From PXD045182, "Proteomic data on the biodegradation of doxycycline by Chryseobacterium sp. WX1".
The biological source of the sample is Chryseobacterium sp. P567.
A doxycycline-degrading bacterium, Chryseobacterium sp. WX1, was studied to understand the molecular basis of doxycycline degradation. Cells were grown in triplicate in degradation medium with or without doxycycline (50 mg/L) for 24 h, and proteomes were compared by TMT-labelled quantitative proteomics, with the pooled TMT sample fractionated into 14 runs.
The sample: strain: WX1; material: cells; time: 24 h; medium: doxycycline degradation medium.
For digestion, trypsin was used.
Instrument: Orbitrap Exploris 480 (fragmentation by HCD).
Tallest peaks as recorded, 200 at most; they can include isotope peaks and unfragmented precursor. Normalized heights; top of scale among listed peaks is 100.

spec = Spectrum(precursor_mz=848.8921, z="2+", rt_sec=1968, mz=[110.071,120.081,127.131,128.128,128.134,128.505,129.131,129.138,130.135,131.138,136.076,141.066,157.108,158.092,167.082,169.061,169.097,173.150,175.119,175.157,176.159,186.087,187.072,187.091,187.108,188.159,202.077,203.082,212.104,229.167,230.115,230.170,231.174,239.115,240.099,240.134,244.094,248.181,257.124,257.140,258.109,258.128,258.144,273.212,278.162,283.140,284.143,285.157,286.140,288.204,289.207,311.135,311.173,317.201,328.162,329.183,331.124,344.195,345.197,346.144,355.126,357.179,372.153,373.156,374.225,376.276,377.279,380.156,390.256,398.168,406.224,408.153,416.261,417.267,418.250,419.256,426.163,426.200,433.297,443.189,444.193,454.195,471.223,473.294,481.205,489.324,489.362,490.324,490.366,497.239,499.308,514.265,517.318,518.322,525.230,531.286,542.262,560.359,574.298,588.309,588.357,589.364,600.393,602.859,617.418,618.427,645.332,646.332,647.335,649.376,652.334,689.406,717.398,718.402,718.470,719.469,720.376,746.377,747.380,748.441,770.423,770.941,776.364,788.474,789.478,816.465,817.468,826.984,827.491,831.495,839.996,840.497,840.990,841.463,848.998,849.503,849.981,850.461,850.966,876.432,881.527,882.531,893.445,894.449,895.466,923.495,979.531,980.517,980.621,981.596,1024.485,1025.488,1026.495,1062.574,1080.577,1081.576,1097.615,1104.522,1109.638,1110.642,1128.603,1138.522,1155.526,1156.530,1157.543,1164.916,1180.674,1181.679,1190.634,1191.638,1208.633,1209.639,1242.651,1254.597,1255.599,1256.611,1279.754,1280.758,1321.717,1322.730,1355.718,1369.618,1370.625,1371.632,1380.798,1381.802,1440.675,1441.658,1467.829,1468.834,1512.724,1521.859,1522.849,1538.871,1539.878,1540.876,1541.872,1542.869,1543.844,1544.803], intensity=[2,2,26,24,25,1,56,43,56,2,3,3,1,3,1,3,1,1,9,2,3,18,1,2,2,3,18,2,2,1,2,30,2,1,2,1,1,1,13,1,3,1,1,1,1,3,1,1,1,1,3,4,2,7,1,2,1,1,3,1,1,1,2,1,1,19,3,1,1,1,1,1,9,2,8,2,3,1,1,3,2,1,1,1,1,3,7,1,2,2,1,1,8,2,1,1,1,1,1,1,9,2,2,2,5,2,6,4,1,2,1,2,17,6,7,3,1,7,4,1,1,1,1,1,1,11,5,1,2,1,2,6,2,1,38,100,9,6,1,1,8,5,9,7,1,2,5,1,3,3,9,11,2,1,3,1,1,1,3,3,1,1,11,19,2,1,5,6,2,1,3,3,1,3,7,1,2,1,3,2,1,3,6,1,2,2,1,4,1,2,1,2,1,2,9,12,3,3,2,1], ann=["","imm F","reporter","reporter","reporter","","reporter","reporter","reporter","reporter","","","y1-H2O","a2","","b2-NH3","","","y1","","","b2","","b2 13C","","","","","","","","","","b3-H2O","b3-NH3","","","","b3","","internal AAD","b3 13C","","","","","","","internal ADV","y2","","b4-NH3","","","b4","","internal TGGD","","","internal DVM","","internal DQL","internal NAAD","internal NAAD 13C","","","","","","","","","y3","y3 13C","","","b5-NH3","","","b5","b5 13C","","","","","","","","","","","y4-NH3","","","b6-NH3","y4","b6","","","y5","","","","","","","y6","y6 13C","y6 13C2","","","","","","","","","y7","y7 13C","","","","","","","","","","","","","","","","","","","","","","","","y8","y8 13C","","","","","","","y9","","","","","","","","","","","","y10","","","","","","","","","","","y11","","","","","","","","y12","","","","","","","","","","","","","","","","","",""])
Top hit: ANAADVMMFTGGDQLR, very strong, 99%
Mods: none
Formula: C70H113N21O24S2
Mass error: -0.7 ppm
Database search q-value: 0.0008
Observed mass: 1695.770 Da